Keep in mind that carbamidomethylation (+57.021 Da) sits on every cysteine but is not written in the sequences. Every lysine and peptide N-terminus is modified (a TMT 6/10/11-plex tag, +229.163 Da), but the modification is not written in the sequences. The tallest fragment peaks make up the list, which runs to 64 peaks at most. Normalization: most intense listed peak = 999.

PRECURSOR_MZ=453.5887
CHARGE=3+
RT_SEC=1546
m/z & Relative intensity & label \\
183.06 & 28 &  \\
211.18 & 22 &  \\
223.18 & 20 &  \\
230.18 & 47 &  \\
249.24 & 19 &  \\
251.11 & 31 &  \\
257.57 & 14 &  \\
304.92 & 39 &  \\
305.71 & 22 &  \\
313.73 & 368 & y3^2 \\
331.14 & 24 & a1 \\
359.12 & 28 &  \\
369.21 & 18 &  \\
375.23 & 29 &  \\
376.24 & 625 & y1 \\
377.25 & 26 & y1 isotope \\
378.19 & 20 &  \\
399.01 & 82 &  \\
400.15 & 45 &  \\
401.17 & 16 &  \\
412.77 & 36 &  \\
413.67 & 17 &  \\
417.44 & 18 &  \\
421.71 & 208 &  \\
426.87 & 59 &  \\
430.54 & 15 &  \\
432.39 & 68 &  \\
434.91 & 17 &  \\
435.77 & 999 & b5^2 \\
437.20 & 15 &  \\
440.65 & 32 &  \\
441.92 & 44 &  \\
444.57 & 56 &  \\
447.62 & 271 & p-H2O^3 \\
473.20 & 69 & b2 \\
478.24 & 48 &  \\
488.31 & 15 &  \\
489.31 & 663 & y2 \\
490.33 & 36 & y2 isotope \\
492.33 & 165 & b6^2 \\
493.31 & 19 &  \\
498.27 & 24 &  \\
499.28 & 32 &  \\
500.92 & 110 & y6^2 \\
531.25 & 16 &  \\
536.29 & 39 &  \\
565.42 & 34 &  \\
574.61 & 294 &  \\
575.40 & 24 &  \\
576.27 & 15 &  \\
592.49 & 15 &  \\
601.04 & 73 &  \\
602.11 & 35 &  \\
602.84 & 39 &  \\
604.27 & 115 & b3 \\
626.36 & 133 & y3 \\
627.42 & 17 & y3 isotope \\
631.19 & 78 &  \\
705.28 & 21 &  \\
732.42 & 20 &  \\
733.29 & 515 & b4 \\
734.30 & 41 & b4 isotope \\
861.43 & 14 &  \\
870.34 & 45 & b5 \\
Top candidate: ENMEHLK
Certainty: 99%
Formula: C53[13C]8H101N13[15N]2O17S | Precursor error: +1.0 ppm | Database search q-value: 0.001 | From protein: Structural maintenance of chromosomes protein 6 (SMC6, Q96SB8) | Order not fixed by the main ion series: none

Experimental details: The biological source of the sample is Homo sapiens. Sample details: run type: fraction series; strain: Jurkat; material: cells; health: T-cell acute lymphoblastic leukemia cell line; time: 4 hours; tmt channels: vehicle (DMSO) x3, ALV1 1 µM, ALV2 1 µM; fraction: 5. Enzymatic digestion was performed using trypsin. The instrument was Orbitrap Fusion Lumos, and the fragmentation method was CID. Fragment tolerance: 0.5 m/z.